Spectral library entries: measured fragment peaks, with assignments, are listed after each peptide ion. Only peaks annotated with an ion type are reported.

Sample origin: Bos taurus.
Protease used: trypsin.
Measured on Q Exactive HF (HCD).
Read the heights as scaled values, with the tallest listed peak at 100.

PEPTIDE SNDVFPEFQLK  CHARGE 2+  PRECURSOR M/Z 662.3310
[
m/z:120.081; y:47; label:imm F
m/z:129.102; y:21; label:y1-H2O+
m/z:130.086; y:10; label:y1-NH3+
m/z:147.113; y:25; label:y1+
m/z:185.056; y:11; label:b2-NH3+
m/z:202.082; y:33; label:b2+
m/z:300.082; y:17; label:b3-NH3+
m/z:317.109; y:100; label:b3+
m/z:374.171; y:14; label:int. FPE
m/z:388.252; y:11; label:y3+
m/z:502.225; y:21; label:int. PEFQ
m/z:504.277; y:10; label:y8++
m/z:535.326; y:20; label:y4+
m/z:761.418; y:87; label:y6+
m/z:908.494; y:62; label:y7+
m/z:1007.549; y:12; label:y8+
m/z:1122.565; y:11; label:y9+
]
Conf.: 0.99